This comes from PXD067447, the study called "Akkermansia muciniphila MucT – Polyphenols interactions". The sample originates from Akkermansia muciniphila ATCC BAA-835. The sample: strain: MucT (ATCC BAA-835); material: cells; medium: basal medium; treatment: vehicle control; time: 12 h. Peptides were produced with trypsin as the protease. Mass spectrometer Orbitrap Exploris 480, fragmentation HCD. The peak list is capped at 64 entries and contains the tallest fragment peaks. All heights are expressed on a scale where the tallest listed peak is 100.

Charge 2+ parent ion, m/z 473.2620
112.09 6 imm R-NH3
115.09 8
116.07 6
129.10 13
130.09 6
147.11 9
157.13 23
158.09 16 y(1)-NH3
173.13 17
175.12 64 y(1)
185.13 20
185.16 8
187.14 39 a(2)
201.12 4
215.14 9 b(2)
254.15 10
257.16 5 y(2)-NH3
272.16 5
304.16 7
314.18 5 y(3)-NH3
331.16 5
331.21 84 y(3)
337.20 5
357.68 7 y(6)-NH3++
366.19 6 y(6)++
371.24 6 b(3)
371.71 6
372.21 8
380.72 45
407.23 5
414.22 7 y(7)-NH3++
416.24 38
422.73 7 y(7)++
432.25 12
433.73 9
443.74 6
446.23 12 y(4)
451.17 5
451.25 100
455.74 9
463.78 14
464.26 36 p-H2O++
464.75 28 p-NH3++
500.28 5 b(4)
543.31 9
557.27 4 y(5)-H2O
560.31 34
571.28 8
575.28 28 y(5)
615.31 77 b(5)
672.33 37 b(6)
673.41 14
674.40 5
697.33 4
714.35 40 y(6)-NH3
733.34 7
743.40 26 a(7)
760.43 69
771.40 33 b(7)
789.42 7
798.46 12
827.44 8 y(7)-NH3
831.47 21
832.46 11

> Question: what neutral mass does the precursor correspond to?
(m/z − 1.00728) × 2 = 944.509 Da.

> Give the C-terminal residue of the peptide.
Arginine, written R.

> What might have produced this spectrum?
TLREDGVR
Confidence: 0.99

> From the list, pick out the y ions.
y1, y3, y4, y5, y6 and y7.

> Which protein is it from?
Type II secretion system protein E (Amuc_1586, B2ULL9), residues 518 to 525.

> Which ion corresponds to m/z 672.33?
m/z 672.33 represents b(6), namely the first 6 residues (TLREDG), charge 1+.